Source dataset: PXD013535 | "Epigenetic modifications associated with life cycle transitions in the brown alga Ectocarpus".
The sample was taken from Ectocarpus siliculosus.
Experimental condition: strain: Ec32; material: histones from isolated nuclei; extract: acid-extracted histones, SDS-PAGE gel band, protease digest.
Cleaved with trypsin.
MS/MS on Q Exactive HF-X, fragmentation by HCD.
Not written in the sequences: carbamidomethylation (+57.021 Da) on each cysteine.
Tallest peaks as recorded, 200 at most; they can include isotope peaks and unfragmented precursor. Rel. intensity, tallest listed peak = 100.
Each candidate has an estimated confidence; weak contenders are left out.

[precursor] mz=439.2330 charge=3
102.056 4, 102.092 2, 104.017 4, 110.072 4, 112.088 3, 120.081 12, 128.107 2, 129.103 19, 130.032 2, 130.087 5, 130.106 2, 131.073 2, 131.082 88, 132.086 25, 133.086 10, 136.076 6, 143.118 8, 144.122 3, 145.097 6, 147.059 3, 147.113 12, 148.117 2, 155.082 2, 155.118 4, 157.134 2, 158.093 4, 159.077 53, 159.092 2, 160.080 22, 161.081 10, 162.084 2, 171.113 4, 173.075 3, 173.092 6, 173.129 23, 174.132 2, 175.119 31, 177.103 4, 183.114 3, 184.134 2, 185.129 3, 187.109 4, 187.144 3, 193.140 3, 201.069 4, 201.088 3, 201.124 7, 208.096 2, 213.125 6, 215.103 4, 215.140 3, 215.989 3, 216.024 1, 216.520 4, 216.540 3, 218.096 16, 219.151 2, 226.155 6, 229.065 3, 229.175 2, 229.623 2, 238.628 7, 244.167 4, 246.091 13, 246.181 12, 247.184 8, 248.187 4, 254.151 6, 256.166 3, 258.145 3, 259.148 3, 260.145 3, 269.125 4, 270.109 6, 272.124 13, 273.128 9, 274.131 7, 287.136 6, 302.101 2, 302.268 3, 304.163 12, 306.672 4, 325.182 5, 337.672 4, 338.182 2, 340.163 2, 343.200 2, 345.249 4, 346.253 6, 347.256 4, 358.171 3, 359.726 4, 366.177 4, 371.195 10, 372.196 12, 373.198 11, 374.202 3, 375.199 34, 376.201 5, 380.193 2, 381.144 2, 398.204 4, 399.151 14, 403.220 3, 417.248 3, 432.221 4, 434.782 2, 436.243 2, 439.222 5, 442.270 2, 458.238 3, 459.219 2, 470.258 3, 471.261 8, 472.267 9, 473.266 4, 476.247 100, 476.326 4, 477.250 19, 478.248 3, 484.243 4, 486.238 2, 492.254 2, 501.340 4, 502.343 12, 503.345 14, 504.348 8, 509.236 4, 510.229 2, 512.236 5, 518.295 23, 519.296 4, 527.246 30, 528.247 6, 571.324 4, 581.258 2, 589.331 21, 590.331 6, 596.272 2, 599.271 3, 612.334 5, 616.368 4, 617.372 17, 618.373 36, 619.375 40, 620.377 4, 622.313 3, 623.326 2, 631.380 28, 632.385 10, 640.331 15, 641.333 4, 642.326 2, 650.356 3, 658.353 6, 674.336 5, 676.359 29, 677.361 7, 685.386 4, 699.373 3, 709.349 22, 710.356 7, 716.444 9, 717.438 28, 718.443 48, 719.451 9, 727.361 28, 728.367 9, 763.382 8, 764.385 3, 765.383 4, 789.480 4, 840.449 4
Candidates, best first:
* KPGDEISITAER: secure
PTMs: none
Calculated monoisotopic mass: 1314.6779 Da
Error: -0.6 ppm
Cleavages seen: 9 of 11
Protein match: Serine type protease, similar to Protease Do-like 1, chloroplast (Esi_0142_0050, D7FK95)
Position in protein: 358-369
Protein's organism: Ectocarpus siliculosus
Peak annotations: 175.119 is y1 +R, 304.163 is y2 +E, 375.199 is y3 +A, 476.247 is y4 +T, 238.628 is y4^2+, 589.331 is y5 +I, 676.359 is y6 +S, 226.155 is b2 +KP, 398.204 is b4 +GD, 527.246 is b5 +E, 640.331 is b6 +I, 727.361 is b7 +S, 840.449 is b8 +I, 158.093 is y1-NH3, 287.136 is y2-NH3, 358.171 is y3-NH3, 458.238 is y4-H2O, 459.219 is y4-NH3, 229.623 is y4-H2O^2+, 571.324 is y5-H2O, 658.353 is y6-H2O, 133.086 is b3-H2O^2+, 380.193 is b4-H2O, 509.236 is b5-H2O, 709.349 is b7-H2O, 612.334 is a6, 699.373 is a7, 270.109 is PGD internal, 302.101 is GDE internal, 399.151 is PGDE internal, 512.236 is PGDEI internal, 599.271 is PGDEIS internal, 102.056 is E immonium, 112.088 is R-NH3 immonium, 376.201 is y3 13C, 477.250 is y4 13C, 528.247 is b5 13C, 590.331 is y5 13C, 641.333 is b6 13C, 677.361 is y6 13C, 710.356 is b7-H2O 13C, 728.367 is b7 13C